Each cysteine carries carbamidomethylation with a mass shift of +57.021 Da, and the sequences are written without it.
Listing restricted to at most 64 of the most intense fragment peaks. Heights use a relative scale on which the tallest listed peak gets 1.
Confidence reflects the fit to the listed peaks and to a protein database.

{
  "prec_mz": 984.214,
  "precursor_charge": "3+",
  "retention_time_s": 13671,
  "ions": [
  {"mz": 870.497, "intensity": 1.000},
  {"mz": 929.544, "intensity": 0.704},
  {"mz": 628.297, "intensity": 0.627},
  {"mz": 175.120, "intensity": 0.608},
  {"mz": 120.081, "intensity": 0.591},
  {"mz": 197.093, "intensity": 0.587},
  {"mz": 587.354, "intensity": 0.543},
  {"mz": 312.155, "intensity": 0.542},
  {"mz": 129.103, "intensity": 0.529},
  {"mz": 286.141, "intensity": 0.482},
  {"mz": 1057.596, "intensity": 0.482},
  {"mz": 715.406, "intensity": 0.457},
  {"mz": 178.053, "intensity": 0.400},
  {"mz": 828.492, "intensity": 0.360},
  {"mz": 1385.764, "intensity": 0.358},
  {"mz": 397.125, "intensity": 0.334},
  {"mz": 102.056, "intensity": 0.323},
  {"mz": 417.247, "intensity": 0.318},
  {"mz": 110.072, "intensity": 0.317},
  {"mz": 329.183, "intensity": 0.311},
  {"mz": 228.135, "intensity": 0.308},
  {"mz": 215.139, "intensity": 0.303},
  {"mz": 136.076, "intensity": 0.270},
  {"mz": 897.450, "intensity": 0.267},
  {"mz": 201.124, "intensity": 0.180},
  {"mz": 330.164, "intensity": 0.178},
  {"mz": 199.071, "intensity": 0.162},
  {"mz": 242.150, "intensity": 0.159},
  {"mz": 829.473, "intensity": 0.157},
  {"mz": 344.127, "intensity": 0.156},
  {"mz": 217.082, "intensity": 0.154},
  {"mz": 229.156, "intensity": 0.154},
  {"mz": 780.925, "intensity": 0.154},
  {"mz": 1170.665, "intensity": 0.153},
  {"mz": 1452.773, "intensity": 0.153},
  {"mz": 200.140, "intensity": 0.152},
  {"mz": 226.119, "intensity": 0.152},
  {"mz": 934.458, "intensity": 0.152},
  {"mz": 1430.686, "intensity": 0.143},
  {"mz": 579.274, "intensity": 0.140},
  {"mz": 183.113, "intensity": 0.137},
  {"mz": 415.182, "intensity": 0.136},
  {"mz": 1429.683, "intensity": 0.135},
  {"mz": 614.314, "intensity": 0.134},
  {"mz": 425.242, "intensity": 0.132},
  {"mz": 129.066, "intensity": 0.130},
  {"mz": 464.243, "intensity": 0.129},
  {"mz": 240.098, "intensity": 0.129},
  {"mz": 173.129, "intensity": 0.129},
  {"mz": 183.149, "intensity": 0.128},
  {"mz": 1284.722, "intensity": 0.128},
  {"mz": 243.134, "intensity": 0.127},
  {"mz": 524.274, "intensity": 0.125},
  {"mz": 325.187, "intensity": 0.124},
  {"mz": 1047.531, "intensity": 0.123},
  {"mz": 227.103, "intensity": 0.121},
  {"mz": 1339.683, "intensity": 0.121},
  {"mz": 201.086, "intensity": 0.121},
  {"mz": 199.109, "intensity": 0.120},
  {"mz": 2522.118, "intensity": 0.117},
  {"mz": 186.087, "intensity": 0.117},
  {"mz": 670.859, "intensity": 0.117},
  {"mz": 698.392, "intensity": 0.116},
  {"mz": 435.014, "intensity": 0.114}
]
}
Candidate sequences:
  ESLLAEQRGQNLLLTNLQTIQGILER [0.99]
Calculated mass: 2949.6247 Da | Source protein: Nucleoprotein TPR (TPR, P12270) | Location: 803-828 | Neutral mass: 2949.620 Da | Order not shown by the fragments: E1-S2, L4-R8, G9-L12, G22-I23, L24-E25
Fragment annotation: 929.54 -> y8, 175.12 -> y1, 587.35 -> y5, 312.16 -> b3-H2O, 1057.60 -> y9, 715.41 -> y6, 828.49 -> y7, 1385.76 -> y12, 102.06 -> a1, 417.25 -> y3, 329.18 -> LTN internal, 330.16 -> b3, 199.07 -> b2-H2O, 217.08 -> b2, 1170.67 -> y10, 1452.77 -> b13, 425.24 -> b4-H2O, 464.24 -> b8^2+, 1284.72 -> y11, 1339.68 -> b12, 698.39 -> y6-NH3

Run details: Sample organism: Homo sapiens. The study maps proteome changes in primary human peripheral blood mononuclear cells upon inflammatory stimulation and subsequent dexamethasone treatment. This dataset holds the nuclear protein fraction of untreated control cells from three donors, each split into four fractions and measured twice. Nuclear protein extracts of untreated PBMCs, split into four fractions, digested and analysed by LC-MS/MS on a Q Exactive high-resolution mass spectrometer. The sample: material: peripheral blood mononuclear cells; treatment: untreated control; extract: nuclear proteins; method: Q Exactive LC-MS/MS. The protease used was trypsin. The fragmentation method was HCD.